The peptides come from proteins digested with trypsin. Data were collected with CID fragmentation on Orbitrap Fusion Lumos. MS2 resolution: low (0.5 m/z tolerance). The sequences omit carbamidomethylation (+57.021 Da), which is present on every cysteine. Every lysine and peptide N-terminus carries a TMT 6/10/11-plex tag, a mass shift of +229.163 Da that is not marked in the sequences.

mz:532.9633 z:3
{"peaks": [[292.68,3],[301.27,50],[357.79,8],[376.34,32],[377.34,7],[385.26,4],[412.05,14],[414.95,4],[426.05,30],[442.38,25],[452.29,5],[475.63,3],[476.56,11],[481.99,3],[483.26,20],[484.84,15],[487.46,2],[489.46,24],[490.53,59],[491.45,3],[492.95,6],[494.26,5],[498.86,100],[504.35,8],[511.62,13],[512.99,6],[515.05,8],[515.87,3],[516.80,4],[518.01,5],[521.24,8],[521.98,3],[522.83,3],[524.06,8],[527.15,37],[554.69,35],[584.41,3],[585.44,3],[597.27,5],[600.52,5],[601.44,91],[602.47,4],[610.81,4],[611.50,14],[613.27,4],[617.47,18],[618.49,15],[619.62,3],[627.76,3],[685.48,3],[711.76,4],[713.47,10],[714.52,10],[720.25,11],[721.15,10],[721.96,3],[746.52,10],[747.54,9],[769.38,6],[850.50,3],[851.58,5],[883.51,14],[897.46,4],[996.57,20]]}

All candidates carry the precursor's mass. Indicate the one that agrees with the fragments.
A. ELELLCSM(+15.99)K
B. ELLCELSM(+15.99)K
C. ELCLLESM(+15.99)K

Answer: A

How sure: very likely
Fragment ions: 498.86: y6^2, 601.44: b3, 301.27: b3^2, 527.15: precursor-H2O^3, 376.34: y1, 442.38: y5^2, 996.57: y6, 883.51: y5, 611.50: b8^2, 714.52: b4, 357.79: b4^2, 377.34: y1 iso1